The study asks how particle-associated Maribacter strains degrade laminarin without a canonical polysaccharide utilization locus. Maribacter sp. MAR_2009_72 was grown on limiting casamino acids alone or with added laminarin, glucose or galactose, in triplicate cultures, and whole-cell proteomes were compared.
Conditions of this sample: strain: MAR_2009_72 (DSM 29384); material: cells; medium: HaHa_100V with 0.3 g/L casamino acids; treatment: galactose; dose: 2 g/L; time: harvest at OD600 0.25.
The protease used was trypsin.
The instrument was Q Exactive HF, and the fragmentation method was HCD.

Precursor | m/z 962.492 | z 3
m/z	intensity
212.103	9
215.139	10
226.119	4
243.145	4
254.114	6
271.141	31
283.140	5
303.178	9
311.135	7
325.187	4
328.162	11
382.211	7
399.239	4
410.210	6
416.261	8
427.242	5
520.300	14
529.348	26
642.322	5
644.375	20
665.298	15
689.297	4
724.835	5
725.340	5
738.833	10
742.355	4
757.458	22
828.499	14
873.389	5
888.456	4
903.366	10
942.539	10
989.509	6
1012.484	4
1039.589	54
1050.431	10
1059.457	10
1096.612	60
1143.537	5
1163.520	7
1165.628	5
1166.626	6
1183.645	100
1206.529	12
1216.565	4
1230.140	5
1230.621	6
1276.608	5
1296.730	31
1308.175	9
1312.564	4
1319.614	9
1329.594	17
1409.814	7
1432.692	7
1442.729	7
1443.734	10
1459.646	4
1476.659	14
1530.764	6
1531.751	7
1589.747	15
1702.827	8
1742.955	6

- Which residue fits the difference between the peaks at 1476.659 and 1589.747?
  The residue matching the gap of 113.088 is leucine or isoleucine (L/I), residue mass 113.084.

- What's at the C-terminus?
  Residue: arginine (R).

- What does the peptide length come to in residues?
  It contains 27 residues.

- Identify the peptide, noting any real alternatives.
  NGVGVFDVSHMGEFLISGPNALDLIQR (very high, 99%)

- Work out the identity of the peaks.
  y(2)	303.178
y(3)	416.261
y(4)	529.348
y(5)	644.375
y(6)	757.458
y(7)	828.499
y(8)	942.539
y(9)	1039.589
y(9)(2+)	520.300
y(10)	1096.612
y(11)	1183.645
y(12)	1296.730
y(13)	1409.814
y(16)	1742.955
y(24)(2+)	1308.175
b(3)	271.141
b(4)	328.162
b(10)	1012.484
b(11)	1143.537
b(13)	1329.594
b(13)(2+)	665.298
b(14)	1476.659
b(14)(2+)	738.833
b(15)	1589.747
b(16)	1702.827
y(3)-NH3	399.239
y(11)-H2O	1165.628
y(11)-NH3	1166.626
b(3)-NH3	254.114
b(4)-NH3	311.135
b(13)-NH3	1312.564
b(14)-NH3	1459.646
a(3)	243.145
int PN	212.103
int PNA	283.140

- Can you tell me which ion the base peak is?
  The signal at m/z 1183.645 is annotated y(11): the last 11 residues (SGPNALDLIQR), charge 1+.

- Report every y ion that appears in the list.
  y2, y3, y4, y5, y6, y7, y8, y9, y10, y11, y12, y13, y16 and y24.